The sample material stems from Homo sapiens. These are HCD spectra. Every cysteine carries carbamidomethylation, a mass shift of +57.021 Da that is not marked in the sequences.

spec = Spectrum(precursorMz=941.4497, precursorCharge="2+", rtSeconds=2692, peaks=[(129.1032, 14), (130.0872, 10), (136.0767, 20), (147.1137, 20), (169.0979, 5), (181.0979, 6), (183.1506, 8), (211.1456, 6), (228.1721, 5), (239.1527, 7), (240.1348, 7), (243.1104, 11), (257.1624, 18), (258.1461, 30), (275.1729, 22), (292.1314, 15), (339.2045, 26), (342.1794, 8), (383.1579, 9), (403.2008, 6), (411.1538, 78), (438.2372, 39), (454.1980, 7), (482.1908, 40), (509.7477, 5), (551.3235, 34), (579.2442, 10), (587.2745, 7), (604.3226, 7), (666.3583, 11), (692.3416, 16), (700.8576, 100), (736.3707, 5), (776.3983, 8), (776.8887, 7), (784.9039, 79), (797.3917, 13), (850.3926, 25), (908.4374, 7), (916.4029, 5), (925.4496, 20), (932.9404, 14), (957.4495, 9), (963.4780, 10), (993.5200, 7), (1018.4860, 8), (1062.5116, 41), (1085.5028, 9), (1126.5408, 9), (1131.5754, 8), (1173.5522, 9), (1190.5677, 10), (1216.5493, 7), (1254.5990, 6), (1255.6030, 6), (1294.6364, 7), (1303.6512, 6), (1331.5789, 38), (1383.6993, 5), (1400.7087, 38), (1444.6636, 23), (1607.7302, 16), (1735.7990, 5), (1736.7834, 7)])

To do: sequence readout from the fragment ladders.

The precursor has m/z 941.4497 and charge 2+, which gives a neutral mass of 1880.885 Da.

y-ion ladder, read starting at the C-terminus, from H2O plus a proton (19.018):
y1 147.1137: +128.0959 = K
y2 275.1729: +128.0592 = Q
y3 438.2372: +163.0643 = Y
y4 551.3235: +113.0863 = L/I
y6 797.3917: +246.0682 = a gap consistent with D + M
y7 925.4496: +128.0579 = Q
y8 1062.5116: +137.0620 = H
y9 1190.5677: +128.0561 = Q
y10 1303.6512: +113.0835 = L/I
y11 1400.7087: +97.0575 = P
Subtract the last y ion from the whole peptide (MH+): 481.18 = a gap that this step does not resolve

b fragments, read from the N-terminus, starting with one proton (1.007):
b? 411.1538: +410.1465 = a gap that this step does not resolve
b? 482.1908: +71.0370 = A
b? 579.2442: +97.0534 = P
b? 957.4495: +378.2053 = a gap that this step does not resolve
b? 1085.5028: +128.0533 = Q
b? 1216.5493: +131.0465 = M
b? 1331.5789: +115.0296 = D
b? 1444.6636: +113.0847 = L/I
b? 1607.7302: +163.0666 = Y
b? 1735.7990: +128.0688 = Q
Beyond the last b ion, up to the whole peptide (MH+, less water): 128.08 = K

These singly charged ions give only part of the sequence: (410.1465 Da)APLQHQMDLYQK. L is written for L/I.

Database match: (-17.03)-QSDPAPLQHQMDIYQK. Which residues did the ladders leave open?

Gap 410.1465 -> (-17.03)-QSDP (410.144)
The whole peptide comes to 1880.873 Da, against 1880.885 measured.

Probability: 99%
Interpreted peaks: y1-H2O+ 129.1032; y1-NH3+ 130.0872; immonium Y 136.0767; y1+ 147.1137; int PA 169.0979; int PL-CO 183.1506; int PL 211.1456; y2-H2O+ 257.1624; y2-NH3+ 258.1461; y2+ 275.1729; int YQ 292.1314; int PLQ 339.2045; a4+ 383.1579; b4+ 411.1538; y3+ 438.2372; a5+ 454.1980; b5+ 482.1908; y4+ 551.3235; b6+ 579.2442; y9-NH3++ 587.2745; int PLQHQ 604.3226; y11-NH3++ 692.3416; y11++ 700.8576; y12++ 736.3707; y13++ 784.9039; y6+ 797.3917; y7+ 925.4496; parent-NH3++ 932.9404; b9+ 957.4495; y8+ 1062.5116; b10+ 1085.5028; y9-NH3+ 1173.5522; y9+ 1190.5677; b11+ 1216.5493; y10+ 1303.6512; b12+ 1331.5789; y11+ 1400.7087; b13+ 1444.6636; b14+ 1607.7302; b15+ 1735.7990